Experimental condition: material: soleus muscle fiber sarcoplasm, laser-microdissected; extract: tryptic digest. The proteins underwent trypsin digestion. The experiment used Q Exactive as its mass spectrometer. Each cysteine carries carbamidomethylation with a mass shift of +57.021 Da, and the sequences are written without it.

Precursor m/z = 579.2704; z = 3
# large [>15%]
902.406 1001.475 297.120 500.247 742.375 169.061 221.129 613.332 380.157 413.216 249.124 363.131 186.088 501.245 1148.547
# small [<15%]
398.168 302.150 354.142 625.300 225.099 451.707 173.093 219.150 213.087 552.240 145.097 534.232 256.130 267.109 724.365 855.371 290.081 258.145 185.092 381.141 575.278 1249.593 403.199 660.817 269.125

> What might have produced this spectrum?
EGQTATFVCELSHEK
Chance of being right: 99%

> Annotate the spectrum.
145.097 is int TA-CO; 169.061 is b2-H2O+; 173.093 is int TA; 186.088 is int GQ; 221.129 is int TF-CO; 225.099 is int SH; 249.124 is int TF; 258.145 is y2-H2O+; 267.109 is int HE; 290.081 is int CE; 297.120 is b3-H2O+; 354.142 is int SHE; 398.168 is b4-H2O+; 413.216 is y3+; 451.707 is y7++; 500.247 is y4+; 501.245 is y8++; 613.332 is y5+; 625.300 is y10++; 660.817 is y11++; 724.365 is y6-H2O+; 742.375 is y6+; 902.406 is y7+; 1001.475 is y8+; 1148.547 is y9+; 1249.593 is y10+

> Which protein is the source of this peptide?
Titin (Ttn, A2ASS6), residues 13376 to 13390.